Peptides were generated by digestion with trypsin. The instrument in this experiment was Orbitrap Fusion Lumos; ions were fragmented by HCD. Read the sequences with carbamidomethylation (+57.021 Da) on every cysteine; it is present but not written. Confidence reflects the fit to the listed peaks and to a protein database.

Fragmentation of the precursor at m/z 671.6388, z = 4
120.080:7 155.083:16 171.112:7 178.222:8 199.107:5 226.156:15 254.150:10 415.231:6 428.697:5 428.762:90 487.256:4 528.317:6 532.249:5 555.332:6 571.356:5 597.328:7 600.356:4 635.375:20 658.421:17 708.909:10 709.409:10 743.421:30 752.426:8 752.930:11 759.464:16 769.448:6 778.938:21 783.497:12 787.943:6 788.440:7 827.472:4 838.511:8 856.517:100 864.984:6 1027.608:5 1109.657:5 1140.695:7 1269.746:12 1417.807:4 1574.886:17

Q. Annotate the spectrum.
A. 856.517 (y8), 428.762 (y8²⁺), 743.421 (b13-H2O²⁺), 778.938 (b14-H2O²⁺), 635.375 (b11²⁺), 658.421 (y6), 1574.886 (b14), 155.083 (PG internal), 759.464 (y7), 1269.746 (b11), 783.497 (b7), 752.930 (b13²⁺ 13C), 709.409 (b12²⁺ 13C), 708.909 (b12²⁺), 254.150 (PGV internal), 752.426 (b13²⁺), 838.511 (y8-H2O), 120.080 (F immonium), 171.112 (PT-CO internal), 1140.695 (b10), 597.328 (PTGVEL internal), 788.440 (b14²⁺ 13C), 787.943 (b14²⁺), 528.317 (b5), 864.984 (b16²⁺), 415.231 (b4), 555.332 (y11²⁺), 1109.657 (y11), 1027.608 (b9), 199.107 (PT internal), 487.256 (PFLE internal), 827.472 (b15-H2O²⁺)

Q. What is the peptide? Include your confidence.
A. APVFLRVPFLEFSAPGVPTGVELLK (almost certain)

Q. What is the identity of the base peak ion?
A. That peak, m/z 856.517, is y8: the last 8 residues (PTGVELLK), charge 1+.

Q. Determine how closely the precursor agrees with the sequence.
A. Calc. m/z 671.6360, error +4.2 ppm.

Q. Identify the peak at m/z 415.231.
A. At m/z 415.231: b4, corresponding to the first 4 residues (APVF), charge 1+.